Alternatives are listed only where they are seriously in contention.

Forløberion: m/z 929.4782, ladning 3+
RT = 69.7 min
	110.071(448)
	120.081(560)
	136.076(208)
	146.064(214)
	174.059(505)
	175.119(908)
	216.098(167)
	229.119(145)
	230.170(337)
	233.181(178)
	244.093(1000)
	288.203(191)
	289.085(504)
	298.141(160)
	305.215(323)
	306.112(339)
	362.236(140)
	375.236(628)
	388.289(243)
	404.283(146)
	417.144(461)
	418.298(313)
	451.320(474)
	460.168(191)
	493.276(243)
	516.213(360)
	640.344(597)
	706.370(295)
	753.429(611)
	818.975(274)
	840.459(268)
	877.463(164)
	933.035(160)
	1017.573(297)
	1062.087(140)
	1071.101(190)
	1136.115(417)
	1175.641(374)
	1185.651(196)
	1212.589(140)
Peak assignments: 244.093 = int(DQ) | 175.119 = y1 | 375.236 = y3 | 120.081 = imm F | 174.059 = b1 | 289.085 = b2 | 417.144 = b3 | 1136.115 = y16++ | 516.213 = b4 | 305.215 = whole tag | 818.975 = y11++ | 146.064 = a1 | 1185.651 = y17++ | 288.203 = y2 | 216.098 = int(DQ-CO) | 933.035 = y13++ | 229.119 = int(VE) | 1062.087 = y15-NH3++
Potential peptides: {"[Acetyl]-MDQVMQFVEPSRQFVK[TMTpro]DSIR": "90%"}
PTMs: acetylation on the N-terminus and a TMTpro tag on K16; Chemical formula: C116[13C]7H197N31[15N]2O36S2; Calculated monoisotopic mass: 2785.4216 Da; Precursor error: -3.2 ppm; Bond coverage: 9 of 19; Protein: Protein transport protein Sec61 subunit gamma (SEC61G, P60059); Protein positions: 1-20; Organism: Homo sapiens; Measured neutral mass: 2785.413 Da; Order not shown by the fragments: M5-F7, V8-E9, P10-D17

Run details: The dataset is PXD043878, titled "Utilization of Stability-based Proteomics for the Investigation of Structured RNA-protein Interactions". The analysed material came from Homo sapiens. The sample: strain: LNCaP; material: nuclear lysate. The peptides result from digestion with trypsin. Instrument and fragmentation method: Orbitrap Exploris 480, HCD.